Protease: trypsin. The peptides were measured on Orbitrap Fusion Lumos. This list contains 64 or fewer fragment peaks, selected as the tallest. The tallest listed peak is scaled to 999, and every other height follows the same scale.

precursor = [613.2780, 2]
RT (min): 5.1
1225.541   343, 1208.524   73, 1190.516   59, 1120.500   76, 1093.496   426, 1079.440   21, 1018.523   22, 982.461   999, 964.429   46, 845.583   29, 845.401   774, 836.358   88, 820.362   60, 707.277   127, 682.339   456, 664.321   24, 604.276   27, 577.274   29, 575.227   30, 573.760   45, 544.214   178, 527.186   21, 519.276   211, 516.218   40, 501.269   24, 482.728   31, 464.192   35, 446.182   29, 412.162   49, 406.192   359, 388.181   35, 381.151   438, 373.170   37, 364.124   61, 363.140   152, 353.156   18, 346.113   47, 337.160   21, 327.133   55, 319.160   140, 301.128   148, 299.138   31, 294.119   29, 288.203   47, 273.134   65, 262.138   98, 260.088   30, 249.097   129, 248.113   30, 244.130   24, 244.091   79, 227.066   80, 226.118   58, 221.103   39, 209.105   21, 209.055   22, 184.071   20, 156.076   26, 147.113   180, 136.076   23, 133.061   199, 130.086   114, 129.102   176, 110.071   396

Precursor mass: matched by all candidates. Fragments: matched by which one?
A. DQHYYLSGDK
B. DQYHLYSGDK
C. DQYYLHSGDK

A, namely DQHYYLSGDK. Series b and y, matched ions: 14 for A, 11 for B and 9 for C.

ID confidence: 99%
Annotation: y(1) at 147.113; y(2) at 262.138; y(3) at 319.160; y(4) at 406.192; y(5) at 519.276; y(6) at 682.339; y(7) at 845.401; y(8) at 982.461; b(2) at 244.091; b(3) at 381.151; b(4) at 544.214; b(5) at 707.277; b(6) at 820.362; b(9) at 1079.440; y(1)-H2O at 129.102; y(1)-NH3 at 130.086; y(2)-H2O at 244.130; y(4)-H2O at 388.181; y(5)-H2O at 501.269; y(8)-H2O(2+) at 482.728; y(9)-NH3 at 1093.496; b(2)-NH3 at 227.066; b(3)-H2O at 363.140; b(3)-NH3 at 364.124; b(4)-NH3 at 527.186; a(3) at 353.156; a(4) at 516.218; parent-H2O(2+) at 604.276; parent at 1225.541; internal-SGD at 260.088; internal-HY-CO at 273.134; internal-YY-CO at 299.138; internal-HY at 301.128; internal-YY at 327.133; internal-LSGD at 373.170; internal-HYY at 464.192; internal-HYYL at 577.274; imm. H at 110.071; imm. Y at 136.076